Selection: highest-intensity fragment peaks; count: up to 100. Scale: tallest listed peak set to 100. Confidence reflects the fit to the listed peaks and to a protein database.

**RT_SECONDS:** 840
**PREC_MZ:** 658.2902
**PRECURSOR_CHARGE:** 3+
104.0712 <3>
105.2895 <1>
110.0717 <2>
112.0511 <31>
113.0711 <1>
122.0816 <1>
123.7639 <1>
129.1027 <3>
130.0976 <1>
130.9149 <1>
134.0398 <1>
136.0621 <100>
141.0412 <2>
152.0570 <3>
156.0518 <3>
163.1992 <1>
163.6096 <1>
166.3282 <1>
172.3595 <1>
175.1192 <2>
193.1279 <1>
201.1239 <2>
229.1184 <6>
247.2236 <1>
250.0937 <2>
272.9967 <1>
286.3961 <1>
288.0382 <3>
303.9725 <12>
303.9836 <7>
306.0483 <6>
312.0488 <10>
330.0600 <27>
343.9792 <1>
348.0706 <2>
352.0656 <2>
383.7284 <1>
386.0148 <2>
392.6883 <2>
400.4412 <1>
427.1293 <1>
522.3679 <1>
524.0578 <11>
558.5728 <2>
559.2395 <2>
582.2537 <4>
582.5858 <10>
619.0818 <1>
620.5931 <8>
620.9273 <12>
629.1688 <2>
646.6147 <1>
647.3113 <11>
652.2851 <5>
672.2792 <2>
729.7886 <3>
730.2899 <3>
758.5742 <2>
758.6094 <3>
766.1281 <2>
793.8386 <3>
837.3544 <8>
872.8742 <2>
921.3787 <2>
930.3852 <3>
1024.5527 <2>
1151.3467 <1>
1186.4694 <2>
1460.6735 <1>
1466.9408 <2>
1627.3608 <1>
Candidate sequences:
  IDASKN[Deamidated]EEDEGHSNSSPR (0.90)
Formula: C77H121N25O36 | Calculated monoisotopic mass: 1971.8406 Da | Precursor error: +4.1 ppm | Matched intensity: 22% | Cleavages seen: 9 of 17 | Source protein: Heterogeneous nuclear ribonucleoprotein D0 (Hnrnpd, Q60668) | Neutral mass: 1971.849 Da | Order taken from the database: E7-G11, S13-P17
Interpreted peaks: imm. H = 110.0717, y(1) = 175.1192, a(2) = 201.1239, b(2) = 229.1184, y(7)^2 = 392.6883, y(15)^3 = 558.5728, y(16)^3 = 582.2537, y(17)^3 = 620.5931, y(17)^3 iso1 = 620.9273, y(6) = 647.3113, prec-H2O^3 = 652.2851, y(12)^2 = 672.2792, y(13)^2 = 729.7886, y(13)^2 iso1 = 730.2899, y(14)^2 = 793.8386, y(15)^2 = 837.3544, y(16)^2 = 872.8742, y(17)-H2O^2 = 921.3787, y(17)^2 = 930.3852

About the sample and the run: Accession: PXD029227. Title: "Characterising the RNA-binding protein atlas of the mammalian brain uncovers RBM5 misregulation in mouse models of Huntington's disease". This sample is of Mus musculus origin. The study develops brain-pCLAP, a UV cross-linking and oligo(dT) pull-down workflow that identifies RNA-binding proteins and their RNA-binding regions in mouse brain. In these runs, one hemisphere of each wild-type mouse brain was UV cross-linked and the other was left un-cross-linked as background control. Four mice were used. Experimental condition: material: brain hemisphere dissociated cells; genotype: wild type (R6/2 littermate); treatment: UV cross-linked (254 nm); extract: oligo(dT) pull-down of RNA-bound peptides; method: Q Exactive HF, C18 nanoLC, DDA. The protein sample was treated with trypsin for digestion. Fragmented using HCD.